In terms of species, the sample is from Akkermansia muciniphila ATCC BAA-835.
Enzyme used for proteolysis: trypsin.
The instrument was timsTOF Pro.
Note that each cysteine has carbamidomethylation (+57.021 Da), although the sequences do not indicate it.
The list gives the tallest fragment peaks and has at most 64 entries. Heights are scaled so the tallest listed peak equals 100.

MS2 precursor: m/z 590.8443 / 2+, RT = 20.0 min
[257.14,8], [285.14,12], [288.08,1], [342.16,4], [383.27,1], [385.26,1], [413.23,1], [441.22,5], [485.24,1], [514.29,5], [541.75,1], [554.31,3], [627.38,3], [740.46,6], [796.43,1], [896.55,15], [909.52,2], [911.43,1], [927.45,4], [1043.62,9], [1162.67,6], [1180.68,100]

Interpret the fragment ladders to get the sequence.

The precursor appears at m/z 590.8443 with charge 2+; its neutral mass is 1179.674 Da.

y-ion ladder, read starting at the C-terminus, from H2O plus a proton (19.018):
y? 385.26: +366.24 = an unresolved gap
y? 514.29: +129.03 = E
y? 627.38: +113.09 = L/I
y? 740.46: +113.08 = L/I
y? 896.55: +156.09 = a gap that fits R, or G + V (order open)
y? 1043.62: +147.07 = F
Spacing between the final y ion and MH+: 137.06 = H

b-ion ladder, read starting at the N-terminus, from a single proton (1.007):
b2 285.14: +284.13 = a gap that fits F + H (order open)
b3 342.16: +57.02 = G
b4 441.22: +99.06 = V
b5 554.31: +113.09 = L/I
b7 796.43: +242.12 = a gap that fits E + L/I, or K + N, or N + Q (order open)
b8 909.52: +113.09 = L/I
Interval from the last b ion to the full peptide (MH+ less H2O): 253.15 = a gap that fits P + R (order open)

So far the sequence reads HFGVLLEL(253.15 Da), with masses in place of the unread parts. Each L may be isoleucine.

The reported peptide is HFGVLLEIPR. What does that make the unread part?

PR weighs 253.154, for the gap of 253.15.
Peptide mass: 1179.676 Da (calculated).

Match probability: 99%
Fragment assignments:
ion	m/z
precursor	1180.68
y8	896.55
b2	285.14
y9	1043.62
a2	257.14
y6	740.46
b4	441.22
y4	514.29
b3	342.16
b5	554.31
y5	627.38
b8	909.52
b7	796.43
a4	413.23
y3	385.26